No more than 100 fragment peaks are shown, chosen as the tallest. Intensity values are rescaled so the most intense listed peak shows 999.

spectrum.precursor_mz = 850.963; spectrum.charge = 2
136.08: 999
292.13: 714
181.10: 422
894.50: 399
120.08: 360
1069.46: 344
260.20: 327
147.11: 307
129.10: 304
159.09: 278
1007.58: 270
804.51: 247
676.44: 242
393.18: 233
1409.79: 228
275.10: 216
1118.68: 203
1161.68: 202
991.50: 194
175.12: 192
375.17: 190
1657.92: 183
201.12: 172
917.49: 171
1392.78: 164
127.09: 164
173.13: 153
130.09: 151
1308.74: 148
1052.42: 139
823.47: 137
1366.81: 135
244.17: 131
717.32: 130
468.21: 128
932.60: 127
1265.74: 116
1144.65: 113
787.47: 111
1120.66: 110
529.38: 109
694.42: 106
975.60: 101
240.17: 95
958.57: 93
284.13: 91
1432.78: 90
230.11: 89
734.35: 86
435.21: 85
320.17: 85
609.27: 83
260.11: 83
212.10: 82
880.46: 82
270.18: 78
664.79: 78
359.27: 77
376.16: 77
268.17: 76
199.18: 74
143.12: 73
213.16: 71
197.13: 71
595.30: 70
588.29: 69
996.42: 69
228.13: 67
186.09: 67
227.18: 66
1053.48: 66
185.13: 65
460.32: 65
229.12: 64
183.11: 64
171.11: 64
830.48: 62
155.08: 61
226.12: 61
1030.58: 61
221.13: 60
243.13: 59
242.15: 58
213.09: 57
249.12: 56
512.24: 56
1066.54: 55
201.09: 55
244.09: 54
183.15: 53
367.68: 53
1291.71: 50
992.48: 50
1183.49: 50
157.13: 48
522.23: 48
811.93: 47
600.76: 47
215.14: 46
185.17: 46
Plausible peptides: {"YQTFWK(+43.01)QFGLVLK": 0.90}
PTMs: carbamylation on K6; Monoisotopic mass: 1699.9086 Da; Share of listed intensity explained: 49%; Bonds covered: 10 of 12; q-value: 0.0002
Fragment matches: imm. Y = 136.08, b2 = 292.13, imm. F = 120.08, y2 = 260.20, y1 = 147.11, y1-18 = 129.10, imm. W = 159.09, y7 = 804.51, y6 = 676.44, b3 = 393.18, y11 = 1409.79, b2-17 = 275.10, y9 = 1161.68, b3-18 = 375.17, y11-17 = 1392.78, y1-17 = 130.09, y10 = 1308.74, y9-17 = 1144.65, y7-17 = 787.47, y5 = 529.38, y8 = 975.60, y8-17 = 958.57, int(QT) = 230.11, int(TFW) = 435.21, int(QT-18) = 212.10, y3 = 359.27, b3-17 = 376.16, int(GL-28) = 143.12, int(LV) = 213.16, int(GL) = 171.11, int(TF-28) = 221.13, int(TF) = 249.12, y10-17 = 1291.71, b4-18 = 522.23, int(LV-28) = 185.17

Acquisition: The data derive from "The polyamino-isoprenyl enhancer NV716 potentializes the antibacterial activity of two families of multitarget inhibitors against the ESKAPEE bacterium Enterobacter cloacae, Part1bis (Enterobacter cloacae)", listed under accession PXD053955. The sample was sourced from Enterobacter cloacae. The sample: strain: ATCC 23355; material: cell lysate; extract: streptavidin enrichment of click-labelled proteins. Proteolysis was carried out with trypsin. The measurements were made on Q Exactive Plus. Charge deconvolution was applied to those fragments whose charge was readable.